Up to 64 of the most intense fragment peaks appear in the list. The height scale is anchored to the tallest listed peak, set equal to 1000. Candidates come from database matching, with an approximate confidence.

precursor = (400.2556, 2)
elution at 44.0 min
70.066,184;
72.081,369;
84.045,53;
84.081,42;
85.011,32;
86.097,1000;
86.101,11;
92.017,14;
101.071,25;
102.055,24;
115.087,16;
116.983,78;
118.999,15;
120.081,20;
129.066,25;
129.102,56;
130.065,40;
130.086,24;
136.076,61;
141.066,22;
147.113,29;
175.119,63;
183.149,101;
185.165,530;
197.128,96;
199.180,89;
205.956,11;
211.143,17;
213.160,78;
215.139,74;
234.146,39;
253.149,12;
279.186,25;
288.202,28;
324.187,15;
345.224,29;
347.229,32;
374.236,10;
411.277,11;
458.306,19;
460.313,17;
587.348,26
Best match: LVEIGLR [80%] / VIEILGR [10%]
Different peptides fit this precursor.
Interpreted peaks under the best match: 72.081 [imm. V], 84.045 [imm. E-H2O], 86.097 [imm. L/I], 102.055 [imm. E], 175.119 [y1], 185.165 [a2], 213.160 [b2], 288.202 [y2], 324.187 [b3-H2O], 345.224 [y3], 458.306 [y4], 587.348 [y5]

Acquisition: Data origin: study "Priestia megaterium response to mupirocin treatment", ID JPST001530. Biological source: Priestia megaterium NBRC 15308 = ATCC 14581. Conditions of this sample: strain: NBRC 15308 (ATCC 14581). The proteins were cleaved with trypsin. MS instrument: Q Exactive.